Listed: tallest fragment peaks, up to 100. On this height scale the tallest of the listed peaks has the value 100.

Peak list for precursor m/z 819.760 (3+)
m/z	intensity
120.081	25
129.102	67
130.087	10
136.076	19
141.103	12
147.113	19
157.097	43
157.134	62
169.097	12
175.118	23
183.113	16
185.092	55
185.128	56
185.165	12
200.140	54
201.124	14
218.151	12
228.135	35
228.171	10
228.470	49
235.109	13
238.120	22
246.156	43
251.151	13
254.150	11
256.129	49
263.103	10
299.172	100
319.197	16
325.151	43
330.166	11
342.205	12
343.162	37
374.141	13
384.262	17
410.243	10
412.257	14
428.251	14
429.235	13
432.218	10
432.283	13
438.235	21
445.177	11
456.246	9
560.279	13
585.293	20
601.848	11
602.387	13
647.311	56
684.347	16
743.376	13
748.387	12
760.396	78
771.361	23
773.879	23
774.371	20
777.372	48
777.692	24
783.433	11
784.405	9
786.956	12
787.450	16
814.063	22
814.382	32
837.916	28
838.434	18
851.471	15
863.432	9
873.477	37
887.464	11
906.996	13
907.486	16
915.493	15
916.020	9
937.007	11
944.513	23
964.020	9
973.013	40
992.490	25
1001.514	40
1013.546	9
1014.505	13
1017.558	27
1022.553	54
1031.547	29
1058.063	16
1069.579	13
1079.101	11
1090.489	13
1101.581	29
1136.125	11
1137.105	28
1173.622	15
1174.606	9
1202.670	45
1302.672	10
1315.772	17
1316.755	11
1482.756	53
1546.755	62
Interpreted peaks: {"PA-CO internal": 141.103, "a2": 157.097, "AI-CO internal": 157.134, "PA internal": 169.097, "y1": 175.118, "SI-H2O internal": 183.113, "b2": 185.092, "AI internal": 185.128, "SI internal": 201.124, "a3": 228.135, "VK internal": 228.171, "b3-H2O": 238.120, "y2": 246.156, "b3": 256.129, "b4-H2O": 325.151, "SIE internal": 330.166, "IEV internal": 342.205, "b4": 343.162, "PM[Oxidation]E internal": 374.141, "a5": 428.251, "SIEV internal": 429.235, "y4": 432.218, "b5-H2O": 438.235, "PM[Oxidation]EA internal": 445.177, "b5": 456.246, "y5": 560.279, "b6": 585.293, "y6": 647.311, "b7": 684.347, "y7-NH3": 743.376, "b15-H2O++": 748.387, "y7": 760.396, "y15++": 773.879, "b8": 783.433, "y16++": 837.916, "y8": 873.477, "y17++": 887.464, "y18++": 937.007, "y9": 944.513, "y19++": 1001.514, "b20++": 1013.546, "y10-NH3": 1014.505, "y10": 1031.547, "y20++": 1058.063, "y21-CH4SO++": 1069.579, "y21++": 1101.581, "y22++": 1137.105, "y12": 1173.622, "y13": 1302.672, "y15-CH4SO": 1482.756, "y15": 1546.755}
Peptide call: SPASIEVVKPM[Oxidation]EAASAILSQADAR (high)
Mods: oxidation on M11 | Chemical formula: C104H177N29O37S | Matched intensity: 55% | Cleavages seen: 19 of 23 | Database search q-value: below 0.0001 | Source protein: Guanine nucleotide-binding protein-like 3 (GNL3, Q9BVP2) | Protein positions: 324-347

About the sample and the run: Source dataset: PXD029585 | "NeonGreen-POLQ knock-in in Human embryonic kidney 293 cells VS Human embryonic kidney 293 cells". Sampled organism(s): Homo sapiens. Proteins were digested with trypsin. The fragmentation method was HCD, and the measurements were made on Orbitrap Exploris 480.